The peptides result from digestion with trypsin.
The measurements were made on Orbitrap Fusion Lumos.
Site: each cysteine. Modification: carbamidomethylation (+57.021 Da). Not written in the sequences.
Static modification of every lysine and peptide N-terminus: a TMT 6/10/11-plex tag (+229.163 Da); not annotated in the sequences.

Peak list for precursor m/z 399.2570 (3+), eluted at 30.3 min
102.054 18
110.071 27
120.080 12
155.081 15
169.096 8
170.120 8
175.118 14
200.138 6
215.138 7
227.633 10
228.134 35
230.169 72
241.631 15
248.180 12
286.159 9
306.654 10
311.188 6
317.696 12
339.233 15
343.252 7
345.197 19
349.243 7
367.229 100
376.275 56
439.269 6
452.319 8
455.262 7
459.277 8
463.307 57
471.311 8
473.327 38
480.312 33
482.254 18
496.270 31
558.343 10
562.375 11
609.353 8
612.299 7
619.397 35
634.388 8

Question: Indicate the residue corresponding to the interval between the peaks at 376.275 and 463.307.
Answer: The step is 87.032; serine (S) has residue mass 87.032 and matches it.

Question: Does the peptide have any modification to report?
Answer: None.

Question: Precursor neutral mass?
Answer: With 1.00728 as the proton mass, (m/z − 1.00728) × 3 = 1194.749 Da.

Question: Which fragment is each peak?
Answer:
110.071	imm. H
155.081	PG internal
230.169	tag ion
317.696	b4(2+)
339.233	a1
367.229	b1
376.275	y1
452.319	a2
463.307	y2
480.312	b2
562.375	y3
619.397	y4
634.388	b4

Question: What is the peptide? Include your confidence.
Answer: {"HLPGVSK": "99%"}

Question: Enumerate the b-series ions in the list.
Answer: b1, b2 and b4.

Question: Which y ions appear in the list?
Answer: y1, y2, y3 and y4.

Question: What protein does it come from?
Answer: Serine/threonine-protein phosphatase PGAM5, mitochondrial (PGAM5, A0ABI8A2M5), residues 240 to 246.

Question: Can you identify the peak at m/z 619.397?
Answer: The peak at m/z 619.397 belongs to y4, i.e. the last 4 residues (GVSK), charge 1+.